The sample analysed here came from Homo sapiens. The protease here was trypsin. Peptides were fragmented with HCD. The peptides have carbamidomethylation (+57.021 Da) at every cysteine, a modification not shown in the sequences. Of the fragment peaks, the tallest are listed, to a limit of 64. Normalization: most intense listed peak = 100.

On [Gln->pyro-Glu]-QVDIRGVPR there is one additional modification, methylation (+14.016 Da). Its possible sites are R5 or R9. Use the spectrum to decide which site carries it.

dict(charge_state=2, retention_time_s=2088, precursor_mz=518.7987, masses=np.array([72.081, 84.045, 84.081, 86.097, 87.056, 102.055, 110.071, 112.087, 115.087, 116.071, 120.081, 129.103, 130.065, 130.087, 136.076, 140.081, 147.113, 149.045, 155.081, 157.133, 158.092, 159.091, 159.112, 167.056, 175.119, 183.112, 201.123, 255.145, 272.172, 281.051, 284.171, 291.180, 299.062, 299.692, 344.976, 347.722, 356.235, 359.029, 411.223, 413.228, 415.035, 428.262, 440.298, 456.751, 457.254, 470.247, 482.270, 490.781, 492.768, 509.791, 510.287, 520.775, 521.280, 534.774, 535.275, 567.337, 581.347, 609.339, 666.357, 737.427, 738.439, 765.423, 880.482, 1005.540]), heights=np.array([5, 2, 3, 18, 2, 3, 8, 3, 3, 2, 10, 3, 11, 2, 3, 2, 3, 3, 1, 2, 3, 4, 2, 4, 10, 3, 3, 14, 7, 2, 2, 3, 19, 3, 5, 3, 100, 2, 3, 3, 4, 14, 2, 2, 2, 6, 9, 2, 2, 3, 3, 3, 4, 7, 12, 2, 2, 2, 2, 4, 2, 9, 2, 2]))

R5 accounts for y1 at 175.119, y4 at 428.262 and b7 at 765.423, which R9 cannot do. Modified at R5: [Gln->pyro-Glu]-QVDIR[Methyl]GVPR.

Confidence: very strong
Identified fragments:
175.119	y1
272.172	y2
428.262	y4
299.692	y5^2
356.235	y6^2
609.339	b5
666.357	b6
765.423	b7
158.092	y1-NH3
255.145	y2-NH3
581.347	y5-NH3
291.180	y5-NH3^2
347.722	y6-NH3^2
84.045	a1
183.112	a2
737.427	a7
509.791	precursor-H2O^2
510.287	precursor-NH3^2
440.298	internal IR[Methyl]GV
72.081	V immonium
86.097	L/I immonium
112.087	R-NH3 immonium